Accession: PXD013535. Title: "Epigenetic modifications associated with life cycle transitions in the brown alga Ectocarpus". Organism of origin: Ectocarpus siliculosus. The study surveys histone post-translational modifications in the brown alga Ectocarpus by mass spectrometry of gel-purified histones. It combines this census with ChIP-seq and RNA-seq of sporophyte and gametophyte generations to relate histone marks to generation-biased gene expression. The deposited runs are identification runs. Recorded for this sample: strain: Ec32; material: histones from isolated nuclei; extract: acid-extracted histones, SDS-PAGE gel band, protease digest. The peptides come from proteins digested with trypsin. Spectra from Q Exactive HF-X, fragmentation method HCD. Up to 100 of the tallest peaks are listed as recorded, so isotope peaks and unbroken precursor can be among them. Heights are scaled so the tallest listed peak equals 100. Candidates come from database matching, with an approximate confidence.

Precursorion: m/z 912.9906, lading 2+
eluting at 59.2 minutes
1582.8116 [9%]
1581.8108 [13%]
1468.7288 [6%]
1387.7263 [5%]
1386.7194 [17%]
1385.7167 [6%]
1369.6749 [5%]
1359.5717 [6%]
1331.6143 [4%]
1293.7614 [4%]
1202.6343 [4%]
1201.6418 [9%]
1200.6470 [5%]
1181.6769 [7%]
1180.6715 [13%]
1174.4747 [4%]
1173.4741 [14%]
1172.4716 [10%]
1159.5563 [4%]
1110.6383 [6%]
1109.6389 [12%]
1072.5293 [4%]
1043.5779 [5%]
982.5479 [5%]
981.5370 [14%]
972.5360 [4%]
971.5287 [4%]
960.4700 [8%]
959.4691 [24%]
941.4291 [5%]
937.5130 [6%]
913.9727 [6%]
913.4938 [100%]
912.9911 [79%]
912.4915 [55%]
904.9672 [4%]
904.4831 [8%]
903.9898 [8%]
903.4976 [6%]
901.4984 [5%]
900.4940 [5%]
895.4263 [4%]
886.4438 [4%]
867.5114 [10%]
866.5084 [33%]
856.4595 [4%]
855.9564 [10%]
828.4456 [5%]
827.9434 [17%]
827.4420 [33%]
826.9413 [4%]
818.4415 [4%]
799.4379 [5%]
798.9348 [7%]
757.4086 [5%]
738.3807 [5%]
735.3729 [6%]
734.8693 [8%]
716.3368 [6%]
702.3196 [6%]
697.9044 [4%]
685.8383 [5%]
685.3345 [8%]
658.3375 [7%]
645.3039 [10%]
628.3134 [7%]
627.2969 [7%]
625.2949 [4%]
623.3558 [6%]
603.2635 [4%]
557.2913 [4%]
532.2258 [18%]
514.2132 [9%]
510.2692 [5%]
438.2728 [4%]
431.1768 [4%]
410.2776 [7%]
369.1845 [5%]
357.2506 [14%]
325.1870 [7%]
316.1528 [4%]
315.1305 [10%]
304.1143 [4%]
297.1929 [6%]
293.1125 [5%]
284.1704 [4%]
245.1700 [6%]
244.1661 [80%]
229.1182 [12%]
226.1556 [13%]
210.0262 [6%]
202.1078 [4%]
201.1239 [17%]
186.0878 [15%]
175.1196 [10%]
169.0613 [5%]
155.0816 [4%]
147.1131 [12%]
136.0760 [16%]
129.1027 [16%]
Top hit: DISDTLAKDPQANVLPK
Reliability: 99%
Elemental formula: C79H133N21O28 | Monoisotopic mass: 1823.9629 Da | Mass error: +2.1 ppm | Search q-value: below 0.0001 | Precursor neutral mass: 1823.967 Da | Order not shown by the fragments: D1-I2, P10-A12
Ion assignments: y1 (147.1131) | y2 (244.1661) | y3 (357.2506) | y8 (866.5084) | y9 (981.5370) | y10 (1109.6389) | y11 (1180.6715) | y12 (1293.7614) | y13²⁺ (697.9044) | y15²⁺ (798.9348) | b2 (229.1182) | b3 (316.1528) | b4 (431.1768) | b5 (532.2258) | b6 (645.3039) | b9 (959.4691) | b12²⁺ (628.3134) | b13²⁺ (685.3345) | b14 (1468.7288) | b14²⁺ (734.8693) | b15 (1581.8108) | y1-H2O (129.1027) | y2-H2O (226.1556) | b5-H2O (514.2132) | b6-H2O (627.2969) | a2 (201.1239) | precursor-H2O²⁺ (903.9898) | precursor²⁺ (912.9911) | internal-AN (186.0878) | internal-SDT (304.1143) | internal-PQANV (510.2692) | internal-PQANVL (623.3558) | y2 13C (245.1700) | b13²⁺ 13C (685.8383) | b14²⁺ 13C (735.3729) | y15²⁺ 13C (799.4379) | y8 13C (867.5114) | precursor²⁺ 13C (913.4938) | b9 13C (960.4700) | y9 13C (982.5479) | y10 13C (1110.6383) | y11 13C (1181.6769) | b15 13C (1582.8116)